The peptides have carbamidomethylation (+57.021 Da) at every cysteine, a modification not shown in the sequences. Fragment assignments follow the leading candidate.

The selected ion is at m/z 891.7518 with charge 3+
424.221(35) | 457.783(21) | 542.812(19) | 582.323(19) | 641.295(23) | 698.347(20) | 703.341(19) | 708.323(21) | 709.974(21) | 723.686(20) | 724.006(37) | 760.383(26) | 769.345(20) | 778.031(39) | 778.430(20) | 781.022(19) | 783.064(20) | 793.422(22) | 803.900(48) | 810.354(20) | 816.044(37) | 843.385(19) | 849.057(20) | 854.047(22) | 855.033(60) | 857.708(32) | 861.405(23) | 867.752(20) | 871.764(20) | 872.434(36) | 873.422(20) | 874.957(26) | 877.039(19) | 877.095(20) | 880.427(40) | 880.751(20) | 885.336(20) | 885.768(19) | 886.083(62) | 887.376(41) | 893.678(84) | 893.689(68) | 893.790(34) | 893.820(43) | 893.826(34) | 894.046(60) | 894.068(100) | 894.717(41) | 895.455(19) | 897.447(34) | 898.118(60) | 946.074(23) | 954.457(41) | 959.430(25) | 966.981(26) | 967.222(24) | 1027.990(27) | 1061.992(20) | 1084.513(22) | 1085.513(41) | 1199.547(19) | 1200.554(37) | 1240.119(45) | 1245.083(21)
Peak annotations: y12++ at 760.383; y13++ at 803.900; y19+++ at 816.044; y14++ at 872.434; p-NH3+++ at 886.083; y17++ at 1084.513; b19++ at 1199.547
Assignment: INDYNFYHSIQNRPEMVFEEK, 90%
Calculated monoisotopic mass: 2672.2329 Da | Error: +0.2 ppm | Bonds covered: 6 of 20 | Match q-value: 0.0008

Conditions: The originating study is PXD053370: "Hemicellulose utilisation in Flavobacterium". The sample comes from Flavobacterium sp. F52. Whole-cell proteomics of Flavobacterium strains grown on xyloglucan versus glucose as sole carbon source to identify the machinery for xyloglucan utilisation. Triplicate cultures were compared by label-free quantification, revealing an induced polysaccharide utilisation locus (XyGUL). Sample details: strain: DSM2064 (UW101); material: whole cells; medium: minimal A medium with xyloglucan. Enzyme used for proteolysis: trypsin. Data were collected on Orbitrap Fusion.